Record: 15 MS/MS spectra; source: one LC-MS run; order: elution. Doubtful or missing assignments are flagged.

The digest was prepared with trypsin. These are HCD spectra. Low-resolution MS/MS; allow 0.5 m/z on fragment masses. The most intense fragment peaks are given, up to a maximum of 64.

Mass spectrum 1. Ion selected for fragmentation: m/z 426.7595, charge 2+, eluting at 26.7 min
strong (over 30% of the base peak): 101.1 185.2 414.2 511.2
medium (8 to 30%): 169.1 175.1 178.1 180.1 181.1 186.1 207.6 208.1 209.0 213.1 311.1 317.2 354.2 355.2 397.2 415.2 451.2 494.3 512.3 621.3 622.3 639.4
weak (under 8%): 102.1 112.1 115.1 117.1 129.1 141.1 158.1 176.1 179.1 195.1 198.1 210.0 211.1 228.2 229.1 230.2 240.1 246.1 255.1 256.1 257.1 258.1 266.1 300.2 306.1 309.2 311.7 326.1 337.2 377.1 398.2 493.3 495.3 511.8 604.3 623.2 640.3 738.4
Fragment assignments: 175.1: y1; 246.1: y2; 317.2: y3; 414.2: y4; 208.1: y4(2+); 511.2: y5; 256.1: y5(2+); 639.4: y6; 738.4: y7; 213.1: b2; 158.1: y1-NH3; 228.2: y2-H2O; 229.1: y2-NH3; 300.2: y3-NH3; 493.3: y5-H2O; 494.3: y5-NH3; 195.1: b2-H2O; 185.2: a2; 415.2: y4 isotope; 495.3: y5-NH3 isotope; 640.3: y6 isotope
First choice: LVQPPAAR as its M+1 isotope (prob. 0.99)
Modified residues: none
Order not shown by the fragments: none

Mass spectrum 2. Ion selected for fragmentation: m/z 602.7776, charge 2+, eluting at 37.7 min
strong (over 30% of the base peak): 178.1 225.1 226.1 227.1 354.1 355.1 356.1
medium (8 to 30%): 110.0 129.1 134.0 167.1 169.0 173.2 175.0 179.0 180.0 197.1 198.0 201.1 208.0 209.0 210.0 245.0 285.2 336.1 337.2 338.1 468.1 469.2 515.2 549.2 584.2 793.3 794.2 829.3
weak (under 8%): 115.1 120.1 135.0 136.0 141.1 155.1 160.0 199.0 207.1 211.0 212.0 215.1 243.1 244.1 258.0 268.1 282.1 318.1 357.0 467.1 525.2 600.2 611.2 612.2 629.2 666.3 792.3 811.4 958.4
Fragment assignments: 134.0: y1; 600.2: y5; 201.1: b2; 829.3: b7; 245.0: y2-H2O; 811.4: b7-H2O; 173.2: a2; 110.0: imm(H); 120.1: imm(F)
First choice: LSQEFHSLED (prob. 0.35)

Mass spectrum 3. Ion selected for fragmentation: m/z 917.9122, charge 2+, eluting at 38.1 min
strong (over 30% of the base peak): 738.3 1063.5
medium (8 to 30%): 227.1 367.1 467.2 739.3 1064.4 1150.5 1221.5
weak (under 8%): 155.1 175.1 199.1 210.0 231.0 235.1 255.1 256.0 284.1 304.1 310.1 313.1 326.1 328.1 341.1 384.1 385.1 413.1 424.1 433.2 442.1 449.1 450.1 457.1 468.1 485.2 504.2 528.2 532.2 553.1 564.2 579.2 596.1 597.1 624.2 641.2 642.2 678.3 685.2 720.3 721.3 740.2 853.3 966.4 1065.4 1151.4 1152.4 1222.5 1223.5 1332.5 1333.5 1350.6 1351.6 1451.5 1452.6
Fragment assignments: 175.1: y1; 304.1: y2; 433.2: y3; 504.2: y4; 641.2: y5; 738.3: y6; 853.3: y7; 1063.5: y9; 532.2: y9(2+); 1150.5: y10; 1221.5: y11; 1350.6: y12; 1451.5: y13; 255.1: b3; 384.1: b4; 485.2: b5; 685.2: b7; 624.2: y5-NH3; 720.3: y6-H2O; 721.3: y6-NH3; 1332.5: y12-H2O; 367.1: b4-NH3; 467.2: b5-H2O; 596.1: b6-H2O; 227.1: a3; 457.1: a5; 739.3: y6 isotope; 1064.4: y9 isotope; 1151.4: y10 isotope; 1222.5: y11 isotope; 1351.6: y12 isotope; 1452.6: y13 isotope
First choice: [+43.0058]-GGPETEASPLDPHAEER (prob. 0.85)
Modified residues: carbamylation on the N-terminus
Order not shown by the fragments: G1-P3, P9-L10

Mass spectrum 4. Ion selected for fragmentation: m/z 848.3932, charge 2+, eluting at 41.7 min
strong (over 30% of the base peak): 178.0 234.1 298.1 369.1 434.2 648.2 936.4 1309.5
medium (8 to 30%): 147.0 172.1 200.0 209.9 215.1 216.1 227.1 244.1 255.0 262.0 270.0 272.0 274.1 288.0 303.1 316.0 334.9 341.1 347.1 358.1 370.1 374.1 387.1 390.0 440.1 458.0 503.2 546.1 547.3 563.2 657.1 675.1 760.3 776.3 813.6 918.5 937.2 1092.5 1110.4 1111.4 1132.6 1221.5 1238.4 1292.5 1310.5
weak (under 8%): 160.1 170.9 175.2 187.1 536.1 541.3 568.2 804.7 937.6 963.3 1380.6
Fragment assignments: 147.0: y1; 374.1: y3; 963.3: y8; 1110.4: y9; 1238.4: y10; 1309.5: y11; 1380.6: y12; 215.1: b2; 316.0: b3; 387.1: b4; 458.0: b5; 244.1: y2-NH3; 1092.5: y9-H2O; 1221.5: y10-NH3; 1292.5: y11-NH3; 298.1: b3-H2O; 369.1: b4-H2O; 440.1: b5-H2O; 568.2: b6-H2O; 187.1: a2; 288.0: a3; 1111.4: y9 isotope; 1310.5: y11 isotope
First choice: [+43.0058]-GNTAAQM[+15.9949]C[+57.0215]QTLSLNK (prob. 0.80)

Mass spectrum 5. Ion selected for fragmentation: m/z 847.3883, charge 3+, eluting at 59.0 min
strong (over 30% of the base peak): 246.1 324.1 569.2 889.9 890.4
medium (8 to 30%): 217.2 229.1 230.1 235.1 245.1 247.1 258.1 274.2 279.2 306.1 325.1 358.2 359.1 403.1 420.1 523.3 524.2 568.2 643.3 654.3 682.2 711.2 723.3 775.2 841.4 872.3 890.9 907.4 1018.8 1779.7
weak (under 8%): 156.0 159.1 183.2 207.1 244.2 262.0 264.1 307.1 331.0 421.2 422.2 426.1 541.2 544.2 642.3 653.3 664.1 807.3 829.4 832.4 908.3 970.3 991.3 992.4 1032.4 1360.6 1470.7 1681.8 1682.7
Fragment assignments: 420.1: y3; 711.2: y6; 907.4: y8; 654.3: y11(2+); 1681.8: y14; 889.9: y15(2+); 970.3: y16(2+); 1018.8: y17(2+); 274.2: b2; 403.1: b3; 832.4: y14-H2O(2+); 246.1: a2; 908.3: y8 isotope; 1682.7: y14 isotope
First choice: C[+57.0215]IETPC[+57.0215]PPDYQRDPVSGFC[+57.0215]LK as its M+1 isotope (prob. 0.98)
Modified residues: carbamidomethylation on C1, carbamidomethylation on C6 and carbamidomethylation on C19
Order not shown by the fragments: C1-I2, P8-Y10, Q11-D13, P14-V15, S16-F18, C19-K21

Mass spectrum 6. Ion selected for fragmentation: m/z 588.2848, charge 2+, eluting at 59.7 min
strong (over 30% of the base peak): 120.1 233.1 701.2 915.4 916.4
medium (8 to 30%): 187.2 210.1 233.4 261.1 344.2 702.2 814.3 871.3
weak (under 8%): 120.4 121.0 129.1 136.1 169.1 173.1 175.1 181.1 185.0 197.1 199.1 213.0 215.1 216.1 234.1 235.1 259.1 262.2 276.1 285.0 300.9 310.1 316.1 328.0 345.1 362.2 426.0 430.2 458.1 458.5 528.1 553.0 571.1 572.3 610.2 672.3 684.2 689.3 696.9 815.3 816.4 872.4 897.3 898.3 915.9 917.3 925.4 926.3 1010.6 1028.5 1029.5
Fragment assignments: 814.3: y7; 915.4: y8; 1028.5: y9; 362.2: b3; 344.2: b3-H2O; 120.1: a1; 233.1: a2; 261.1: y2 or b2; 815.3: y7 isotope; 1029.5: y9 isotope
First choice: M[+15.9949]ITESTHVEI (prob. 0.95)
Modified residues: oxidation on M1
Order not shown by the fragments: E4-I10

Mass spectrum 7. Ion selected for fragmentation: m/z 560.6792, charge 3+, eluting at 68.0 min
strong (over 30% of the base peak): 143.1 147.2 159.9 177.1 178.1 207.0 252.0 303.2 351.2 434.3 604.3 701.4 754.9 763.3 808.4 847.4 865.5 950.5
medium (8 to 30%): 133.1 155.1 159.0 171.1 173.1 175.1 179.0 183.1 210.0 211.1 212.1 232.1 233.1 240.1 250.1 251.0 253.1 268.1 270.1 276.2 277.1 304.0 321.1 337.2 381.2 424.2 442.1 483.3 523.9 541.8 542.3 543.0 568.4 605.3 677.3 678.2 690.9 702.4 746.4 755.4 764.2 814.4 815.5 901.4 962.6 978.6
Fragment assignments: 147.2: y1; 434.3: y4; 604.3: y6; 701.4: y7; 351.2: y7(2+); 690.9: y13(2+); 754.9: y14(2+); 171.1: b2; 568.4: b5; 865.5: b8; 978.6: b9; 424.2: b8-H2O(2+); 143.1: a2; 605.3: y6 isotope; 702.4: y7 isotope
First choice: AVQLRPISLPGISSIK as its M+1 isotope (prob. 0.99)
Modified residues: none
Order not shown by the fragments: A1-V2, L4-R5, P6-S8, G11-I12, S13-I15

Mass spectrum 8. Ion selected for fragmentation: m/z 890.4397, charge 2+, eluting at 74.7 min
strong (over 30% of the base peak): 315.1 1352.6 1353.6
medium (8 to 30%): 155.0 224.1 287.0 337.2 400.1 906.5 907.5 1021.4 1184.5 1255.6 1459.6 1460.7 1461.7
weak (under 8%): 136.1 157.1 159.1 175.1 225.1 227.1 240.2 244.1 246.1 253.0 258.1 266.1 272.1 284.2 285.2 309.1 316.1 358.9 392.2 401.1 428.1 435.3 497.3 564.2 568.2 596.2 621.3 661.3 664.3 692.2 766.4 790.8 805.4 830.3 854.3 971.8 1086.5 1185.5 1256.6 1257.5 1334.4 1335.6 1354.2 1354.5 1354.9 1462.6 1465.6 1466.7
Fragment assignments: 175.1: y1; 435.3: y3; 564.2: y4; 621.3: y5; 692.2: y6; 805.4: y7; 906.5: y8; 1021.4: y9; 1184.5: y10; 1255.6: y11; 1352.6: y12; 1465.6: y13; 155.0: b2; 315.1: b3; 428.1: b4; 596.2: b6; 157.1: y1-H2O; 1335.6: y12-NH3; 287.0: a3; 400.1: a4; 497.3: a5; 568.2: a6; 136.1: imm(Y); 907.5: y8 isotope; 1185.5: y10 isotope; 1256.6: y11 isotope; 1353.6: y12 isotope; 1466.7: y13 isotope
First choice: PGC[+57.0215]LPAYDTLAGEFIR (prob. 0.99)
Modified residues: carbamidomethylation on C3
Order not shown by the fragments: P1-G2, F14-I15

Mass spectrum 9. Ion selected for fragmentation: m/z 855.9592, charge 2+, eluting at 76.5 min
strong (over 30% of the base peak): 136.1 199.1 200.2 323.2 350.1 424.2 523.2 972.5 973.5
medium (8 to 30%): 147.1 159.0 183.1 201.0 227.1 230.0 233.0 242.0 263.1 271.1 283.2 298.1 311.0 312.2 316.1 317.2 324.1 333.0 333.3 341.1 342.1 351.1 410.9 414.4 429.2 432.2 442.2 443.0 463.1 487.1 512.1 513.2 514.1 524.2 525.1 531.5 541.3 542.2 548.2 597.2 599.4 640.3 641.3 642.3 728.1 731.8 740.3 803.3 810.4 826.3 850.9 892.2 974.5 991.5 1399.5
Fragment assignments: 147.1: y1; 333.0: y2; 432.2: y3; 531.5: y4; 972.5: y9; 487.1: y9(2+); 227.1: b2; 429.2: b4; 316.1: y2-NH3; 414.4: y3-H2O; 199.1: a2; 548.2: a5; 136.1: imm(Y); 159.0: imm(W)
First choice: LISDFYPGSVTVVWK (prob. 0.98)
Modified residues: none
Order not shown by the fragments: S3-D4, F5-Y6, P7-T11

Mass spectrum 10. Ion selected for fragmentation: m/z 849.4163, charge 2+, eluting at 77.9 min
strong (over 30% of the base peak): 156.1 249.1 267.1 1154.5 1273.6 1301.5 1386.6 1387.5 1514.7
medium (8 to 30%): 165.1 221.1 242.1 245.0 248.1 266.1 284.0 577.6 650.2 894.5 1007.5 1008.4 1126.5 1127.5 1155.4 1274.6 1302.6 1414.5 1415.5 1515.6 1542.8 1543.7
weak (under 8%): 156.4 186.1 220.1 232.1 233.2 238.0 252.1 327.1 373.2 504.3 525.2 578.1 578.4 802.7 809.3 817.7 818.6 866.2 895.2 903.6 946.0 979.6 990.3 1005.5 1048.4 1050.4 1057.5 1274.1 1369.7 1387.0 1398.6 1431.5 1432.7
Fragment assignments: 156.1: y1; 284.0: y2; 1048.4: y8; 650.2: b5; 894.5: b7; 1007.5: b8; 504.3: b8(2+); 1154.5: b9; 577.6: b9(2+); 1301.5: b10; 1414.5: b11; 1542.8: b12; 266.1: y2-H2O; 267.1: y2-NH3; 1126.5: a9; 1273.6: a10; 1386.6: a11; 1514.7: a12; 1008.4: b8 isotope; 1155.4: b9 isotope; 1302.6: b10 isotope; 1415.5: b11 isotope; 1543.7: b12 isotope
First choice: FC[+57.0215]ADRPFLFFIQH (prob. 0.99)
Modified residues: carbamidomethylation on C2
Order not shown by the fragments: F1-R5, P6-F7

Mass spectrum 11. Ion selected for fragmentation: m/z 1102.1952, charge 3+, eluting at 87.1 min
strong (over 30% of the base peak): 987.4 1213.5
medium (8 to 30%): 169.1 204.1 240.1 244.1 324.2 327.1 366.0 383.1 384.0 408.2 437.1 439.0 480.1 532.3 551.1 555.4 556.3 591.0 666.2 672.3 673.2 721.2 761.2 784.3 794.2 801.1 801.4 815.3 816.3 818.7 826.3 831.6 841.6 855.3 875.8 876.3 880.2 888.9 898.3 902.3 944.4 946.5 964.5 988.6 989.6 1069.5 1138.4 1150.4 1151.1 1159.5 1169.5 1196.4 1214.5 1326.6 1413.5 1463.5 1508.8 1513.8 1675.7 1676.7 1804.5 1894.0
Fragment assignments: 672.3: y7; 801.4: y8; 987.4: y9; 1213.5: y11; 1326.6: y12; 1675.7: y14; 902.3: y15(2+); 1069.5: y18(2+); 1413.5: y24(2+); 244.1: b2; 480.1: b4; 666.2: b5; 826.3: b6; 815.3: b14(2+); 1159.5: b19(2+); 383.1: y3-NH3; 784.3: y8-NH3; 1150.4: b10-H2O; 988.6: y9 isotope; 1214.5: y11 isotope; 1676.7: y14 isotope
First choice: [+43.0058]-AEVHWC[+57.0215]APSSPVHQYWLLLWEGSGAPQR (prob. 0.35)

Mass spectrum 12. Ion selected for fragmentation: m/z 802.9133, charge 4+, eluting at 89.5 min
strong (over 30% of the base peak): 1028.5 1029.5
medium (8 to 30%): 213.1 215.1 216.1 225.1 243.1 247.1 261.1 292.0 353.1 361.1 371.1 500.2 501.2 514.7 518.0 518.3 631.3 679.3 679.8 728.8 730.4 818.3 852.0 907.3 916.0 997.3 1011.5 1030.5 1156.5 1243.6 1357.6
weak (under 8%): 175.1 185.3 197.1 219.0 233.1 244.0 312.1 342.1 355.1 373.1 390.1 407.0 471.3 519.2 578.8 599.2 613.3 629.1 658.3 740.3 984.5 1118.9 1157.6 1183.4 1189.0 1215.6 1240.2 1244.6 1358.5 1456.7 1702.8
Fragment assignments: 175.1: y1; 312.1: y2; 658.3: y5; 818.3: y6; 1028.5: y8; 514.7: y8(2+); 1156.5: y9; 578.8: y9(2+); 1243.6: y10; 1357.6: y11; 679.8: y11(2+); 1456.7: y12; 728.8: y12(2+); 1702.8: y14; 852.0: y14(2+); 916.0: y15(2+); 997.3: y16(2+); 1118.9: y18(2+); 1183.4: y19(2+); 1240.2: y20(2+); 243.1: b2; 371.1: b3; 518.3: b4; 631.3: b5; 730.4: b6; 1215.6: b10; 1011.5: y8-NH3; 225.1: b2-H2O; 353.1: b3-H2O; 500.2: b4-H2O; 501.2: b4-NH3; 613.3: b5-H2O; 215.1: a2; 1029.5: y8 isotope; 1157.6: y9 isotope; 1244.6: y10 isotope; 1358.5: y11 isotope
First choice: ELQFLVLENEYQVFVNSKPIC[+57.0215]QFAHR (prob. 0.99)
Modified residues: carbamidomethylation on C21
Order not shown by the fragments: E1-L2, N9-E10, V13-F14, P19-I20, Q22-A24

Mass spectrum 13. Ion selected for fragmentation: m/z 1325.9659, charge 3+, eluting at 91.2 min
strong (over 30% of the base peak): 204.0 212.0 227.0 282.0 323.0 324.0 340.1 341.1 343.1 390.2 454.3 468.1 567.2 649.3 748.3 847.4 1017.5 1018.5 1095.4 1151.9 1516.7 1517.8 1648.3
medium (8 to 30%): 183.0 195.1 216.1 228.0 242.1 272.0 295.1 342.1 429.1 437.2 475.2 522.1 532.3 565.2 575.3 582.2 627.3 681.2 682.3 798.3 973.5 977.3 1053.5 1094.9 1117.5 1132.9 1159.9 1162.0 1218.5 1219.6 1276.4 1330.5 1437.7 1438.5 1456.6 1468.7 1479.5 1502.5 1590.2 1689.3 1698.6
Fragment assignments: no ion series assigned
First choice: no reliable match

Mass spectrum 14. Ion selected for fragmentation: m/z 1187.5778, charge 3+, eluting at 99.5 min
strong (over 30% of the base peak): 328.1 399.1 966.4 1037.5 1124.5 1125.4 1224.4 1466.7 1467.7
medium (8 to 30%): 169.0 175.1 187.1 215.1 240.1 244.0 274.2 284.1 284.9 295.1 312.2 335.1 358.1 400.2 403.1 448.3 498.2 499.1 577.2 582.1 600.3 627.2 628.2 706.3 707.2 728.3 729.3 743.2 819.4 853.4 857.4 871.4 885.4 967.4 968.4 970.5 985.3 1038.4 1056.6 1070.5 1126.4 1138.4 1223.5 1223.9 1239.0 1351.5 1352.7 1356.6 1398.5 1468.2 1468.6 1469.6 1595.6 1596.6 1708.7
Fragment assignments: 175.1: y1; 335.1: y2; 448.3: y3; 577.2: y4; 706.3: y5; 819.4: y6; 966.4: y7; 1037.5: y8; 1124.5: y9; 1223.5: y10; 1351.5: y11; 1466.7: y12; 1595.6: y13; 1708.7: y14; 215.1: b2; 328.1: b3; 399.1: b4; 498.2: b5; 1467.7: b14; 1239.0: y22-H2O(2+); 187.1: a2; 400.2: b4 isotope; 967.4: y7 isotope; 1038.4: y8 isotope; 1125.4: y9 isotope; 1352.7: y11 isotope; 1596.6: y13 isotope
First choice: DVLAVIEKPTGSEQPAGC[+57.0215]LEN[+0.9840]QVSAFLEEIC[+57.0215]R (prob. 0.50); alternatively DVLAVIEKPTGSEQPAGC[+57.0215]LENQ[+0.9840]VSAFLEEIC[+57.0215]R (prob. 0.45)

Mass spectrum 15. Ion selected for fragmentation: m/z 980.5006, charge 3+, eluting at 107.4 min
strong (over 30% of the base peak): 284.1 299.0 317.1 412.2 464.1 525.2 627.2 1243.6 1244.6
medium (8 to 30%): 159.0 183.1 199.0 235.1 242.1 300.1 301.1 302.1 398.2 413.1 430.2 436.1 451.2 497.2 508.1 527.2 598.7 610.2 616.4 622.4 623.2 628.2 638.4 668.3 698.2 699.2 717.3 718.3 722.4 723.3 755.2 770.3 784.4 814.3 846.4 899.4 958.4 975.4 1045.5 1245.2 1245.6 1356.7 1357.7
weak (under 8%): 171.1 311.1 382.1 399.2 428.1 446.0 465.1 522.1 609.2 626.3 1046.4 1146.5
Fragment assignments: 430.2: y4; 616.4: y5; 717.3: y6; 846.4: y7; 1045.5: y9; 1146.5: y10; 1243.6: y11; 622.4: y11(2+); 1356.7: y12; 464.1: b4; 627.2: b5; 698.2: b6; 412.2: y4-H2O; 299.0: b3-H2O; 446.0: b4-H2O; 609.2: b5-H2O; 436.1: a4; 242.1: b2-H2O or y2-H2O; 317.1: b3 or y3; 465.1: b4 isotope; 628.2: b5 isotope; 1046.4: y9 isotope; 1244.6: y11 isotope; 1357.7: y12 isotope
First choice: [+43.0058]-DTGFYAFTLPADQIIPTAQETWLGLK (prob. 0.85)
Modified residues: carbamylation on the N-terminus
Order not shown by the fragments: D1-F4, F7-I14, A18-Q19, L23-K26